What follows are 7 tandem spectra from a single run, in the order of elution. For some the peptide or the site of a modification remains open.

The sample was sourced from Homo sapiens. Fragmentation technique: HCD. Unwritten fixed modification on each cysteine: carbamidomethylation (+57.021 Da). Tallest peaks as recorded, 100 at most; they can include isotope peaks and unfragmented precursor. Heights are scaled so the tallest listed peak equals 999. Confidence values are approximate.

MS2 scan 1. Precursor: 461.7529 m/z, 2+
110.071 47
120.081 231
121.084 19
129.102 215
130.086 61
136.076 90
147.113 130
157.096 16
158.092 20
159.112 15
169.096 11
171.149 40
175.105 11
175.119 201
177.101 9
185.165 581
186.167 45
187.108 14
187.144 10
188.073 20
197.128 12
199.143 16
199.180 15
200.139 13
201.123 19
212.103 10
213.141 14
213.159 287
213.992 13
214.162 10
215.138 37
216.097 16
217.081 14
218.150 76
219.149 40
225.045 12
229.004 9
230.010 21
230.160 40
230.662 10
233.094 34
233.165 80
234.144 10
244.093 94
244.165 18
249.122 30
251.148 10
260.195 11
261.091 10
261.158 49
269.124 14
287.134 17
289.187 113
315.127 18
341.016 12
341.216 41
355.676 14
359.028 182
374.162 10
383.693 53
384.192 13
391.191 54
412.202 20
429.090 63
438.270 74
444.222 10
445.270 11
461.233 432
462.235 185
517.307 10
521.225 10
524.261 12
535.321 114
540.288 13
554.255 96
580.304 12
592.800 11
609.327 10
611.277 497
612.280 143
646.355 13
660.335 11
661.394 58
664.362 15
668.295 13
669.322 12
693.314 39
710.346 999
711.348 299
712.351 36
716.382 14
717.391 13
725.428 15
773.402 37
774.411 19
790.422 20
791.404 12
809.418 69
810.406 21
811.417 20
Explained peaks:
* 129.102 = internal VG-28
* 136.076 = immonium Y
* 157.096 = internal VG
* 158.092 = y1-17
* 171.149 = internal VV-28
* 175.119 = y1
* 185.165 = a2
* 186.167 = a2 isotope
* 199.143 = internal VV
* 213.159 = b2
* 214.162 = b2 isotope
* 217.081 = internal TD
* 355.676 = y6^2+
* 374.162 = y3-17
* 391.191 = y3
* 554.255 = y4
* 611.277 = y5
* 612.280 = y5 isotope
* 693.314 = y6-17
* 710.346 = y6
* 711.348 = y6 isotope
* 712.351 = y6 2nd isotope
* 791.404 = y7-18
* 809.418 = y7
Best candidate: LVVGYTDR [0.99]
Precursor mass error: -0.8 ppm | Backbone bonds with an ion: 6 of 7 | Precursor neutral mass: 921.491 Da

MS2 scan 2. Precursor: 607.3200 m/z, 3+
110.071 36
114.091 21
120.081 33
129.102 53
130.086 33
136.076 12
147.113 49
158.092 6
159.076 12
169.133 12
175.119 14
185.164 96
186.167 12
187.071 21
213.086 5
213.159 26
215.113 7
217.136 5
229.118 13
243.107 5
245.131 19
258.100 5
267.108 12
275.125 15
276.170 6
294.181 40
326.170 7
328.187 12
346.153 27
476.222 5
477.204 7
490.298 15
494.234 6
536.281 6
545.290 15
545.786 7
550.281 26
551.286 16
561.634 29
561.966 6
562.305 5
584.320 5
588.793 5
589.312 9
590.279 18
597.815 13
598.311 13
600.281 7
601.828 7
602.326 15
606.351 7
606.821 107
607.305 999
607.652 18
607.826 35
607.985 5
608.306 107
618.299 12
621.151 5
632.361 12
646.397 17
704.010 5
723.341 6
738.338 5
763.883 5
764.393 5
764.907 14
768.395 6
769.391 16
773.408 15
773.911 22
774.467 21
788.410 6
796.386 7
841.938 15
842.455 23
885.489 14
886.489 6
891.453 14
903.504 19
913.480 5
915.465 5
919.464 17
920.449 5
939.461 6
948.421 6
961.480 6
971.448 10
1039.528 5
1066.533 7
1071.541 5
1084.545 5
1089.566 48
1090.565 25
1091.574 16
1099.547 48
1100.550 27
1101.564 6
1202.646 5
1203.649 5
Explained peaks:
* 110.071 = immonium H
* 120.081 = immonium F
* 129.102 = y1-18
* 130.086 = y1-17
* 147.113 = y1
* 275.125 = b2
* 276.170 = y2-18
* 294.181 = y2
* 490.298 = y4
* 536.281 = y9-18^2+
* 545.290 = y9^2+
* 561.634 = y14^3+
* 561.966 = y14^3+ isotope
* 562.305 = y14^3+ 2nd isotope
* 600.281 = b5-18
* 601.828 = y10^2+
* 618.299 = b5
* 646.397 = y5
* 763.883 = b13^2+
* 764.907 = y13-17^2+
* 773.408 = y13^2+
* 773.911 = y13^2+ isotope
* 774.467 = y6
* 788.410 = b7
* 841.938 = y14^2+
* 885.489 = y7-18
* 886.489 = y7-18 isotope
* 903.504 = y7
* 1071.541 = y9-18
* 1089.566 = y9
* 1090.565 = y9 isotope
* 1091.574 = y9 2nd isotope
* 1202.646 = y10
* 1203.649 = y10 isotope
Best candidate: HHETLIGEEQRPVFK [0.99]
Precursor mass error: +0.3 ppm | Backbone bonds with an ion: 11 of 14 | Precursor neutral mass: 1818.938 Da

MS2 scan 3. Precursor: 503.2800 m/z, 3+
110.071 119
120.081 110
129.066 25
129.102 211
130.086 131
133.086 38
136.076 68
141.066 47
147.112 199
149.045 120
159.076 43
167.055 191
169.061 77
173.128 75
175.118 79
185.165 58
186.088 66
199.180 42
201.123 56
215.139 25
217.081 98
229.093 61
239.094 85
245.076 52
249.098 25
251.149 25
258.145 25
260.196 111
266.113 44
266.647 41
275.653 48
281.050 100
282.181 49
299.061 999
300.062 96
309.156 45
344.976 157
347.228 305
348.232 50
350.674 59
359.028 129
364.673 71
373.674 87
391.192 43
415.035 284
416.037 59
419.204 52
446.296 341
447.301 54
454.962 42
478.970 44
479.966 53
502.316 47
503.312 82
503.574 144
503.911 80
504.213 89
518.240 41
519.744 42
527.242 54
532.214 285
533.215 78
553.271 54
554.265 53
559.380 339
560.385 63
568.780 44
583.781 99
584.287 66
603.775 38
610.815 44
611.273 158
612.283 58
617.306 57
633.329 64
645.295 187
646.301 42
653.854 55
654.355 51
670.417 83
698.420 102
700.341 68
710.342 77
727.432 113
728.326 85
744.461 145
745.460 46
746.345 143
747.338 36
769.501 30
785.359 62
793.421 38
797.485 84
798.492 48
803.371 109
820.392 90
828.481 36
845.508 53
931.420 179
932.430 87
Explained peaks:
* 110.071 = immonium H
* 129.102 = y1-18
* 130.086 = y1-17
* 147.112 = y1
* 159.076 = a2
* 169.061 = b2-18
* 215.139 = y4-17^2+
* 260.196 = y2
* 266.113 = b3-18
* 347.228 = y3
* 348.232 = y3 isotope
* 373.674 = b7-18^2+
* 446.296 = y4
* 447.301 = y4 isotope
* 532.214 = b5-18
* 533.215 = b5-18 isotope
* 559.380 = y5
* 560.385 = y5 isotope
* 645.295 = b6-18
* 646.301 = b6-18 isotope
* 670.417 = y6-17
* 727.432 = y7-17
* 744.461 = y7
* 745.460 = y7 isotope
* 746.345 = b7-18
* 803.371 = b8-18
* 828.481 = y8-17
* 845.508 = y8
* 931.420 = b9-18
* 932.430 = b9-18 isotope
Best candidate: EGPEHLTGQLVSLK [0.90]
Precursor mass error: +9.2 ppm | Backbone bonds with an ion: 7 of 13 | Precursor neutral mass: 1506.818 Da

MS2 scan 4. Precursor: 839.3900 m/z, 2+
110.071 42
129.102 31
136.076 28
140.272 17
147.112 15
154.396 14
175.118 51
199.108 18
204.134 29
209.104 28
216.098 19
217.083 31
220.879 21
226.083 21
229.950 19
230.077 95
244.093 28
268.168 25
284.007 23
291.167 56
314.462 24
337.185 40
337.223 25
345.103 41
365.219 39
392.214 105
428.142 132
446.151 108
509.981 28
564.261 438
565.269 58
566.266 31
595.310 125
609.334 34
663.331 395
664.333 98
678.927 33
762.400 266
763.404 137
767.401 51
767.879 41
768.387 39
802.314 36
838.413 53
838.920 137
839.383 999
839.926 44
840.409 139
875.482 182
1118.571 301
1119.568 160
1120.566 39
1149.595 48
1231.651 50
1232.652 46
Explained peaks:
* 129.102 = y1-18
* 147.112 = y1
* 204.134 = y2
* 216.098 = internal NE-28
* 217.083 = internal DT
* 226.083 = internal NE-18
* 230.077 = b2
* 244.093 = internal NE
* 291.167 = y3
* 345.103 = b3
* 392.214 = y4
* 428.142 = b4-18
* 446.151 = b4
* 564.261 = y6
* 565.269 = y6 isotope
* 663.331 = y7
* 664.333 = y7 isotope
* 762.400 = y8
* 763.404 = y8 isotope
* 802.314 = b7
* 875.482 = y9
* 1118.571 = y11
* 1119.568 = y11 isotope
* 1120.566 = y11 2nd isotope
* 1231.651 = y12
* 1232.652 = y12 isotope
Best candidate: DNDTLNELVVGDTSGK with an M+1 precursor [0.90]
Backbone bonds with an ion: 12 of 15 | Precursor neutral mass: 1676.765 Da (M+1 peak)

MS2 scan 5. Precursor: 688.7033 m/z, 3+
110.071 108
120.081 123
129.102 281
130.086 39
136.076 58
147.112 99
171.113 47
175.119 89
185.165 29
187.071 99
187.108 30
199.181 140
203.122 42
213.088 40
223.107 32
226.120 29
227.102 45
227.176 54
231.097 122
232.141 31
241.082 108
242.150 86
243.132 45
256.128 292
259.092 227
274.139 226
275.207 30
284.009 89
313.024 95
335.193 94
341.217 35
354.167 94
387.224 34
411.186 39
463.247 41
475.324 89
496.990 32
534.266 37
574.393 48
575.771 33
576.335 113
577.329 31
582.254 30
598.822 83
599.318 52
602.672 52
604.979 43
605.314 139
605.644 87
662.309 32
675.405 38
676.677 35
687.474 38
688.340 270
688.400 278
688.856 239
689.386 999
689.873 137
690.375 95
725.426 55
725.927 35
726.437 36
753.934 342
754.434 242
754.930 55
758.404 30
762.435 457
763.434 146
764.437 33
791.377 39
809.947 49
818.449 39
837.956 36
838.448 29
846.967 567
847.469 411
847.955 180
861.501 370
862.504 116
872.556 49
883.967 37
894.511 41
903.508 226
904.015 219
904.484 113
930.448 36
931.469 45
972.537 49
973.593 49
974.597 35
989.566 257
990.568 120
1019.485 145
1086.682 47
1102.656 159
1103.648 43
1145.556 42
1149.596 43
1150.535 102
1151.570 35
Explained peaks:
* 110.071 = immonium H
* 129.102 = y1-18
* 130.086 = y1-17
* 147.112 = y1
* 231.097 = a2
* 241.082 = b2-18
* 259.092 = b2
* 275.207 = y2
* 341.217 = internal QLV
* 354.167 = b3-18
* 411.186 = b4-18
* 475.324 = y4
* 574.393 = y5
* 602.672 = y17^3+
* 725.426 = y13^2+
* 725.927 = y13^2+ isotope
* 753.934 = y14^2+
* 754.434 = y14^2+ isotope
* 754.930 = y14^2+ 2nd isotope
* 809.947 = y15-17^2+
* 818.449 = y15^2+
* 837.956 = y16-18^2+
* 846.967 = y16^2+
* 847.469 = y16^2+ isotope
* 872.556 = y8
* 894.511 = y17-18^2+
* 903.508 = y17^2+
* 904.015 = y17^2+ isotope
* 973.593 = y9
* 974.597 = y9 isotope
* 1086.682 = y10
Best candidate: EELGEGPEHLTGQLVSLKK [0.99]
Precursor mass error: -0.9 ppm | Backbone bonds with an ion: 12 of 18 | Precursor neutral mass: 2063.088 Da

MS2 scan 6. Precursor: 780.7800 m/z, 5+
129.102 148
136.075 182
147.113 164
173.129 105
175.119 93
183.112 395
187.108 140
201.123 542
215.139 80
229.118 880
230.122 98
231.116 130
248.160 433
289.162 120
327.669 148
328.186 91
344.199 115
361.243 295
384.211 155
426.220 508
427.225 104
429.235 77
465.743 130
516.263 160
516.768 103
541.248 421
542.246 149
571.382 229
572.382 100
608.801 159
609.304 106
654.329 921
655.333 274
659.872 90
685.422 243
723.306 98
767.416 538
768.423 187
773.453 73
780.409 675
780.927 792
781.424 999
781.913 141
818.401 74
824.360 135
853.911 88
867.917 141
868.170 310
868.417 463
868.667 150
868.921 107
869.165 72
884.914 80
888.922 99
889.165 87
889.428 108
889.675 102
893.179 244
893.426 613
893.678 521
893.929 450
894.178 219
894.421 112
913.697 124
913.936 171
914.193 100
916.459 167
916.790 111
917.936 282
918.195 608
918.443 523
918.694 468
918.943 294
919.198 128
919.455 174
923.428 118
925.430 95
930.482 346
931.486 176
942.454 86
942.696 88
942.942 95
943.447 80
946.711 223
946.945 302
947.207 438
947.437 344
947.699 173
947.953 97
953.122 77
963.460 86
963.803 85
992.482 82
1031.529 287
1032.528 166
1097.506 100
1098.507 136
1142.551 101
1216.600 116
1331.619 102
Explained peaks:
* 136.075 = immonium Y
* 175.119 = y1
* 289.162 = y2
* 327.669 = y5^2+
* 328.186 = internal LDV
* 384.211 = y6^2+
* 426.220 = y3
* 427.225 = y3 isotope
* 429.235 = internal LDVT
* 465.743 = y7^2+
* 516.263 = y8^2+
* 516.768 = y8^2+ isotope
* 541.248 = y4
* 542.246 = y4 isotope
* 608.801 = y10^2+
* 609.304 = y10^2+ isotope
* 654.329 = y5
* 655.333 = y5 isotope
* 767.416 = y6
* 768.423 = y6 isotope
* 930.482 = y7
* 931.486 = y7 isotope
* 1031.529 = y8
* 1032.528 = y8 isotope
* 1142.551 = y9-17
* 1216.600 = y10
* 1331.619 = y11
Best candidate: QLFALEKLDVTGN[Deamidated]GHEEVVACAWDGQTYIIDHNR [0.35] or Q[Deamidated]LFALEKLDVTGNGHEEVVACAWDGQTYIIDHNR [0.25] or QLFALEKLDVTGNGHEEVVACAWDGQTYIIDHNR with an M+1 precursor [0.25]
Precursor neutral mass: 3898.864 Da

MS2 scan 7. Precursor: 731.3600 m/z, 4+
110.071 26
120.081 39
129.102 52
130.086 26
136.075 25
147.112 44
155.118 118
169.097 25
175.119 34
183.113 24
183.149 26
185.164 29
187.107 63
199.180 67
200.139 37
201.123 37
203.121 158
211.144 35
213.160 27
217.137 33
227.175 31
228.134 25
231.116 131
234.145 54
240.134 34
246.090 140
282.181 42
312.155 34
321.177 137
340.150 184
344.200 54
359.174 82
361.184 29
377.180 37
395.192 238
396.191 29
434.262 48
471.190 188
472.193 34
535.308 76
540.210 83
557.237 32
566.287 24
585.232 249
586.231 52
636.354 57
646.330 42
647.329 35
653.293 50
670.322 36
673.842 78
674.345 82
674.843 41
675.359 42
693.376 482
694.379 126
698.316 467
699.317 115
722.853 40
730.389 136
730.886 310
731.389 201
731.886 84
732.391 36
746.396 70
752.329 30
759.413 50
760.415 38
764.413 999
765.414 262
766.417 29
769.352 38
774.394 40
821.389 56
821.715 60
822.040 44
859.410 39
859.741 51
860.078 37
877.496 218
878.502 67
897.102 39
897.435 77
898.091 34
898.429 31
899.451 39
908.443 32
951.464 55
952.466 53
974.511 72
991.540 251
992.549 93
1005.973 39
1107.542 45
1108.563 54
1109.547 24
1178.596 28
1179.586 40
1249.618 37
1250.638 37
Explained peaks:
* 110.071 = immonium H
* 120.081 = immonium F
* 129.102 = y1-18
* 130.086 = y1-17
* 147.112 = y1
* 234.145 = y2
* 240.134 = b3-18
* 321.177 = y3
* 434.262 = y4
* 535.308 = y5
* 636.354 = y6
* 675.359 = y7-18
* 693.376 = y7
* 694.379 = y7 isotope
* 746.396 = y8-18
* 764.413 = y8
* 765.414 = y8 isotope
* 766.417 = y8 2nd isotope
* 877.496 = y9
* 878.502 = y9 isotope
* 897.102 = b25^3+
* 897.435 = b25^3+ isotope
* 899.451 = y16^2+
* 974.511 = y10-17
* 991.540 = y10
* 992.549 = y10 isotope
* 1178.596 = y21^2+
Best candidate: SAVDHGSDEVKFRQDLM[Oxidation]NIAGTTLSSK [0.90]
Precursor mass error: -2.7 ppm | Backbone bonds with an ion: 12 of 26 | Precursor neutral mass: 2921.411 Da